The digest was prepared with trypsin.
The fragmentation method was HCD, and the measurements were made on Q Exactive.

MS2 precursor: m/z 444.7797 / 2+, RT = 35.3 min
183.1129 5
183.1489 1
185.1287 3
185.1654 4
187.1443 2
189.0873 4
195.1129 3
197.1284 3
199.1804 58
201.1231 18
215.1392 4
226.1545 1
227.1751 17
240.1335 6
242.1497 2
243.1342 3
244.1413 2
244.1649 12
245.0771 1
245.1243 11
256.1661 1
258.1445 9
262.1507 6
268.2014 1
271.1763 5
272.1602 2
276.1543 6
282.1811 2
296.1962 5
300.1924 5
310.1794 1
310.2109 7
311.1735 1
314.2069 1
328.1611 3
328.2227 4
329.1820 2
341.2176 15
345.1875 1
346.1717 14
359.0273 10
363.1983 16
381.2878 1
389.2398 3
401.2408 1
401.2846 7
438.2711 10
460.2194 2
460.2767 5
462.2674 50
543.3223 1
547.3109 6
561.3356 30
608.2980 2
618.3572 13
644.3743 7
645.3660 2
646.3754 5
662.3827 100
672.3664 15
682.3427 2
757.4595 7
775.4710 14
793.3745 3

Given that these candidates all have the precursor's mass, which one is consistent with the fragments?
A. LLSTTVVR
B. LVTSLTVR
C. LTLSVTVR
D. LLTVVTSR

The answer is LLTVVTSR, option D. Matching b and y ions: 4 for A, 3 for B, 4 for C and 8 for D.

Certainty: almost certain
Labelled peaks: {"y6": 662.38, "a2": 199.18, "y4": 462.27, "y5": 561.34, "int. TV": 201.12, "b2": 227.18, "y3": 363.20, "y3-NH3": 346.17, "y7": 775.47, "y2-NH3": 245.12, "b3-H2O": 310.21, "y7-H2O": 757.46, "y6-H2O": 644.37, "y2": 262.15, "int. TVV": 300.19, "int. TV-H2O": 183.11, "int. LTV-H2O": 296.20, "int. LT": 215.14, "b3": 328.22, "int. TS": 189.09, "int. LT-H2O": 197.13, "int. LT-CO": 187.14, "y2-H2O": 244.14, "int. TVV-H2O": 282.18, "y3-H2O": 345.19, "y5-H2O": 543.32, "int. TVVT": 401.24, "int. LTV": 314.21}